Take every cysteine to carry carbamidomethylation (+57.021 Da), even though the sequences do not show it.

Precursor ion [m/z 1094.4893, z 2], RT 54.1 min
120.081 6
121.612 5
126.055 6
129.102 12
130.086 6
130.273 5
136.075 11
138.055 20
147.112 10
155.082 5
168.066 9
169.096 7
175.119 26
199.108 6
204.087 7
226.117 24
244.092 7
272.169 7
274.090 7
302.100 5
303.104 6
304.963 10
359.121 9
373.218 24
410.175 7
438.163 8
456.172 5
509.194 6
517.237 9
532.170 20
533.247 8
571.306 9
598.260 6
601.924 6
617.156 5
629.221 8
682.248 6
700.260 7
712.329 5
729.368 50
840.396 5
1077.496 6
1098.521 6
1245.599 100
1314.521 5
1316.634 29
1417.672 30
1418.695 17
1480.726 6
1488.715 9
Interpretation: (+42.01)-MEGDGPAATAPQYQPVCPTR [0.99]
Chemical formula: C92H142N26O32S2
Calculated mass: 2186.9725 Da
Intensity explained: 66%
Bonds covered: 11 of 19
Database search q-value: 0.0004
Protein match: Protein N-terminal glutamine amidohydrolase (Ntaq1, Q80WB5)
Position in protein: 1-20
Protein's organism: Mus musculus
Ions assigned:
  175.119 y1
  373.218 y3
  533.247 y4
  729.368 y6
  1245.599 y10
  1316.634 y11
  1417.672 y12
  1488.715 y13
  303.104 b2
  532.170 b5
  629.221 b6
  700.260 b7
  840.396 y7-17
  682.248 b7-18
  1314.521 b13-17
  155.082 internal GP
  169.096 internal PA
  199.108 internal PT
  226.117 internal PQ
  302.100 internal EGD
  359.121 internal EGDG
  517.237 internal PQYQ
  136.075 imm(Y)

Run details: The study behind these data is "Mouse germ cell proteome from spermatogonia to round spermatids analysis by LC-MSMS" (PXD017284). Sample organism: Mus musculus. The digesting enzyme was trypsin. The instrument in this experiment was Q Exactive HF; ions were fragmented by HCD.